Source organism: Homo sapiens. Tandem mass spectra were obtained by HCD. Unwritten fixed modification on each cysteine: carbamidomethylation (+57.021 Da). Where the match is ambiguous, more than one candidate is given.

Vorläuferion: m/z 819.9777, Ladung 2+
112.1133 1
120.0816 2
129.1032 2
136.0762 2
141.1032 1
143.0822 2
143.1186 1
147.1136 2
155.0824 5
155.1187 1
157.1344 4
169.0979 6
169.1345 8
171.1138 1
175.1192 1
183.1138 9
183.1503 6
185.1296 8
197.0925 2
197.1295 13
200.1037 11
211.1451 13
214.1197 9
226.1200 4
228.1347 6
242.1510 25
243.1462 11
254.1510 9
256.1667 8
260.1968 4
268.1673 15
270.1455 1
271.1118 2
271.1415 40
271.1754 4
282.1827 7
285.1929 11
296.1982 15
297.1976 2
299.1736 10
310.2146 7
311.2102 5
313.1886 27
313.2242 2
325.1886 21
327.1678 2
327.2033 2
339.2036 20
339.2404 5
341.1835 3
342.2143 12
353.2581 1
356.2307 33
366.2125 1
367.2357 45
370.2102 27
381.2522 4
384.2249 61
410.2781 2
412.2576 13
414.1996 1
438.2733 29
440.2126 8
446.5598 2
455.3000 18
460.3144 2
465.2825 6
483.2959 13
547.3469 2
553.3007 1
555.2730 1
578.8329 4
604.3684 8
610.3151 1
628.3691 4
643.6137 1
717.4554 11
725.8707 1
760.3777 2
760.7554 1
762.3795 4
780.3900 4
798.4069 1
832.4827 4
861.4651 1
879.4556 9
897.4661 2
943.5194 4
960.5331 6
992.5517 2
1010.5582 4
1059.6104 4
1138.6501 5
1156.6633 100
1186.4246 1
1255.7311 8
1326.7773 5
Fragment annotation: 129.1032: y1-H2O, 147.1136: y1, 242.1510: b3, 256.1667: internal ALA, 260.1968: y2, 268.1673: internal AVP, 285.1929: a4, 296.1982: internal VPV, 313.1886: b4, 325.1886: internal PVQ, 327.2033: internal ALAA, 339.2036: internal AAVP, 356.2307: a5, 366.2125: b5-H2O, 367.2357: internal AVPV, 384.2249: b5, 414.1996: internal QDLG, 440.2126: internal PVQD, 455.3000: a6, 460.3144: y4, 465.2825: b6-H2O, 483.2959: b6, 547.3469: y5, 553.3007: internal PVQDL, 578.8329: y11^2, 604.3684: y6, 628.3691: y12^2, 717.4554: y7, 832.4827: y8, 943.5194: y9-NH3, 960.5331: y9, 1059.6104: y10, 1138.6501: y11-H2O, 1156.6633: y11, 1255.7311: y12, 1326.7773: y13
Peptide: GALAAVPVQDLGSTVIK [almost certain]
Modifications: none
Calculated mass: 1637.9352 Da
Mass error: +3.4 ppm
Cleavages seen: 13 of 16
Protein: Acetyl-CoA acetyltransferase, cytosolic (ACAT2, Q9BWD1)
Location: 23-39
Taxon: Homo sapiens
Order not fixed by the main ion series: G1-L3, T14-V15